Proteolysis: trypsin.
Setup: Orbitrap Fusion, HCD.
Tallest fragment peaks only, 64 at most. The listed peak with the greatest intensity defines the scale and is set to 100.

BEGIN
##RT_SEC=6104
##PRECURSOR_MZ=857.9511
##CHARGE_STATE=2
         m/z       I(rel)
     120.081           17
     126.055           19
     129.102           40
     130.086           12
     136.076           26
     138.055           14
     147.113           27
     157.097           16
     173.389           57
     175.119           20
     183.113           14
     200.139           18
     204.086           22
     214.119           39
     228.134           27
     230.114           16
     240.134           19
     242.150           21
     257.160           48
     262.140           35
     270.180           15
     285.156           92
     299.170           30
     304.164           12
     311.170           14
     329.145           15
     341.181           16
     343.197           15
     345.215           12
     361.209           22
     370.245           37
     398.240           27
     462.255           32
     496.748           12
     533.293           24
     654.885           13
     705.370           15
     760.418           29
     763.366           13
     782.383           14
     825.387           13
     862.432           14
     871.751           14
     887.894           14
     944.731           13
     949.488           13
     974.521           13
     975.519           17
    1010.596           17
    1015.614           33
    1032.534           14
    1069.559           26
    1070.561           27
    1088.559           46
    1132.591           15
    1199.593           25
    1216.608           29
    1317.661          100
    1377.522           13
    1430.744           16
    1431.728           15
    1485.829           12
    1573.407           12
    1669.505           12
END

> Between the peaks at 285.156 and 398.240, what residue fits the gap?
Spacing 113.084 -> leucine or isoleucine (L/I), residue mass 113.084.

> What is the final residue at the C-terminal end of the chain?
K = lysine.

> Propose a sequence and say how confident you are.
  GVGAITQNDVNLATVDK: near certain

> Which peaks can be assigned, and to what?
y1+ = 147.113, y2+ = 262.140, y3+ = 361.209, y4+ = 462.255, y5+ = 533.293, y7+ = 760.418, y9+ = 974.521, y10+ = 1088.559, y11+ = 1216.608, y12+ = 1317.661, y13+ = 1430.744, b2+ = 157.097, b3+ = 214.119, b4+ = 285.156, b5+ = 398.240, y1-NH3+ = 130.086, y3-H2O+ = 343.197, y11-NH3+ = 1199.593, a2+ = 129.102, a4+ = 257.160, a5+ = 370.245, int. NL-CO = 200.139, int. NL = 228.134, int. TQ = 230.114, int. GAI = 242.150, int. NLA = 299.170, int. NDV = 329.145

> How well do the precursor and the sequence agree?
The error is -1.2 ppm, given a calculated m/z of 857.9521.

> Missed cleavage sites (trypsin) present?
None.

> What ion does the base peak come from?
mz=1317.661; ion=y12+; description=the last 12 residues (TQNDVNLATVDK), charge 1+

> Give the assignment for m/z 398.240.
The ion b5+ accounts for m/z 398.240: the first 5 residues (GVGAI), charge 1+.